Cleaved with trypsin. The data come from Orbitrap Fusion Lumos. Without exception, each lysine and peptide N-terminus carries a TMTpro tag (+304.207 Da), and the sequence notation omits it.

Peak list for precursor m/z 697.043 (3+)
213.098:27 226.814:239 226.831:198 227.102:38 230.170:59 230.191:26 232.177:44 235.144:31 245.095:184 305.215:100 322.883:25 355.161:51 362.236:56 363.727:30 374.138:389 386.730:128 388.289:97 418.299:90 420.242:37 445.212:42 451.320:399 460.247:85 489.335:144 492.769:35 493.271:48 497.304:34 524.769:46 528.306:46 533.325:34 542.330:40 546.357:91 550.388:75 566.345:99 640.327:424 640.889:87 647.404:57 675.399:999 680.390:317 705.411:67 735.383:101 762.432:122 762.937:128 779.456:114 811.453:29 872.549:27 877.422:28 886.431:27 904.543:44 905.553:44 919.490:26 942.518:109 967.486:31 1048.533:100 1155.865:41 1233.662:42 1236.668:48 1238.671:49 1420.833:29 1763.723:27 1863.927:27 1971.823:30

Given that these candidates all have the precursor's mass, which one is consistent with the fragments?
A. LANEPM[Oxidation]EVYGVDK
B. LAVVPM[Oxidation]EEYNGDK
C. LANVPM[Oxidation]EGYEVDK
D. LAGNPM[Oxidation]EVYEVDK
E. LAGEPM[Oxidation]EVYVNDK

Option: E; peptide: LAGEPM[Oxidation]EVYVNDK.

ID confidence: firm
Labelled peaks:
451.320 → y1
566.345 → y2
680.390 → y3
779.456 → y4
942.518 → y5
418.299 → b1
489.335 → b2
546.357 → b3
675.399 → b4
919.490 → b6
1048.533 → b7
762.432 → y4-NH3
647.404 → a4
227.102 → int(EP)
245.095 → int(PM[Oxidation])
355.161 → int(AGEP)
374.138 → int(EPM[Oxidation])
305.215 → whole tag